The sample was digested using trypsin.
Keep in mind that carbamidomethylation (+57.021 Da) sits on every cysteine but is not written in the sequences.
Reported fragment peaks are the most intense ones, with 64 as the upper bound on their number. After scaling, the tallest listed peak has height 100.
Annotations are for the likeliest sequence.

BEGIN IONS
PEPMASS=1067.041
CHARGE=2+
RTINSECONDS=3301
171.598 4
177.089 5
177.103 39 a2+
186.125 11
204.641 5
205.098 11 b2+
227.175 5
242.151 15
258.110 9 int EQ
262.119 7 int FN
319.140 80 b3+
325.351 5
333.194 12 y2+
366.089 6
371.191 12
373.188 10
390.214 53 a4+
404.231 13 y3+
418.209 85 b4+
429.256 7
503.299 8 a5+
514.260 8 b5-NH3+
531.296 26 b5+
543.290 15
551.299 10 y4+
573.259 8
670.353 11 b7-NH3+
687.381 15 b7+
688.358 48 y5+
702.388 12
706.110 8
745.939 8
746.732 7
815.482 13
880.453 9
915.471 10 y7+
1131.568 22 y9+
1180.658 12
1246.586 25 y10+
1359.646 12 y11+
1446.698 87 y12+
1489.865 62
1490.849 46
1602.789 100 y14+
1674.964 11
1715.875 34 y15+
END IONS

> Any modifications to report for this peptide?
Negative.

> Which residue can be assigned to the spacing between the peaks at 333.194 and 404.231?
The residue mass of alanine (A) is 71.037, which matches the gap of 71.037.

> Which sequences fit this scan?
{"GFNVIGVSIDSEQVHFAWK": "high"}